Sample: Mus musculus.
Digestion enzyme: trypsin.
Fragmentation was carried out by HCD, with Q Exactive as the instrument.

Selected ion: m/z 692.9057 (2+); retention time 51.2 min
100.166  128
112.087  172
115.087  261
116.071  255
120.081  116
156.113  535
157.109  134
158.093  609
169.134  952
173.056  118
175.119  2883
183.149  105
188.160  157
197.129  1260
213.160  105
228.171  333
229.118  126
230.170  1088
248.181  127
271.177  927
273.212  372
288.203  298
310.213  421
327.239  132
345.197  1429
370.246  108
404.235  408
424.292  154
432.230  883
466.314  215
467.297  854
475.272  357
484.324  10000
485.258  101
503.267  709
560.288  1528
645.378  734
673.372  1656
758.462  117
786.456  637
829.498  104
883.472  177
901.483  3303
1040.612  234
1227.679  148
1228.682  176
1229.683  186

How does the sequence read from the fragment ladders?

Precursor m/z 692.9057, charge 2+, neutral mass 1383.797 Da.

We read the y series from the C-terminus, starting from water plus a proton (19.018):
y1 175.119: +156.101 = R
y2 288.203: +113.084 = L/I
y4 484.324: +196.121 = a mass that would fit P + V
y 1040.612: +556.288 = an unresolved gap
The whole peptide (MH+) lies 344.19 above the last y ion, matching D with the terminal +229.16

b ladder, read from the N-terminal end, beginning with a proton (1.007):
b1 345.197: +344.190 = D with the terminal +229.16
b2 432.230: +87.033 = S
b3 503.267: +71.037 = A
b4 560.288: +57.021 = G
b5 673.372: +113.084 = L/I
b6 786.456: +113.084 = L/I
b7 901.483: +115.027 = D

From these steps alone: [+229.1629]-DSAGLLD<gap 196.121>LR. Leu and Ile weigh the same, so both are written L.

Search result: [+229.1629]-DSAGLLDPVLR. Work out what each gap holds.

PV accounts for the 196.121 gap (calc. 196.121).
Whole peptide: calculated 1383.792 Da, measured 1383.797.

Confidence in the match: near certain, 99%
Annotated peaks: imm. R-NH3 at 112.087 | y1-H2O at 157.109 | y1-NH3 at 158.093 | int. PV-CO at 169.134 | y1 at 175.119 | int. PV at 197.129 | int. VL at 213.160 | int. LD at 229.118 | tag ion at 230.170 | y2-NH3 at 271.177 | y2 at 288.203 | int. PVL at 310.213 | b1 at 345.197 | y3-NH3 at 370.246 | a2 at 404.235 | b2 at 432.230 | y4-H2O at 466.314 | y4-NH3 at 467.297 | a3 at 475.272 | y4 at 484.324 | b3-H2O at 485.258 | b3 at 503.267 | b4 at 560.288 | a5 at 645.378 | b5 at 673.372 | a6 at 758.462 | b6 at 786.456 | b7-H2O at 883.472 | b7 at 901.483 | y10 at 1040.612